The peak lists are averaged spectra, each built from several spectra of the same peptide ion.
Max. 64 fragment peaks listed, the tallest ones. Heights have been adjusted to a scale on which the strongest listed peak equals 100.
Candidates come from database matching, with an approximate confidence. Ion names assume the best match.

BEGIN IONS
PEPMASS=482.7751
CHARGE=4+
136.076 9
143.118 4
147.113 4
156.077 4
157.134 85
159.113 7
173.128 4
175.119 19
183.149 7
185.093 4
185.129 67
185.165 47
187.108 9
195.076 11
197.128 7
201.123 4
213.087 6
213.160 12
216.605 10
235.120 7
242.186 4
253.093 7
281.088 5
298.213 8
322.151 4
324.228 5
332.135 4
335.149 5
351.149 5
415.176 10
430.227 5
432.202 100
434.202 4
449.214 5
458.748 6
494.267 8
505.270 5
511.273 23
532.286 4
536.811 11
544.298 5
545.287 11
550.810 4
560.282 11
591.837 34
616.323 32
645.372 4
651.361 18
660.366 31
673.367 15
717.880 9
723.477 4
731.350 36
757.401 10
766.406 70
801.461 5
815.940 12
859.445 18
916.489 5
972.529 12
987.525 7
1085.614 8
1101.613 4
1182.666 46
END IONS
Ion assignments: 432.202 is y3 | 157.134 is a2 | 766.406 is y13++ | 185.129 is b2 | 185.165 is internal-IV-CO | 1182.666 is y10 | 731.350 is y6 | 591.837 is y10++ | 616.323 is y5 | 660.366 is y11++ | 511.273 is y13+++ | 175.119 is y1 | 859.445 is y7 | 651.361 is y11-H2O++ | 673.367 is internal-PDHPLL | 972.529 is y8 | 815.940 is y14++ | 213.160 is internal-IV | 545.287 is y4 | 560.282 is internal-PDHPL | 216.605 is y3++ | 757.401 is y13-H2O++ | 415.176 is y3-NH3 | 717.880 is y12++ | 298.213 is b3 | 1085.614 is y9 | 235.120 is internal-HP | 253.093 is internal-DH | 197.128 is internal-VP | 213.087 is internal-PD | 430.227 is y7++ | 544.298 is y14+++ | 449.214 is internal-VPDH | 335.149 is y2 | 324.228 is internal-PLL | 185.093 is internal-PD-CO | 242.186 is internal-LK
Candidates:
1. LAIVPDHPLLKDAIPC[Carbamidomethyl]R, probability 0.99
Mods: carbamidomethylation on C16 | Chemical formula: C87H146N24O23S | Bond coverage: 15 of 16 | From protein: Exoribonuclease 2 (rnb, P30850)

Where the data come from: Source species: Escherichia coli. These are HCD spectra.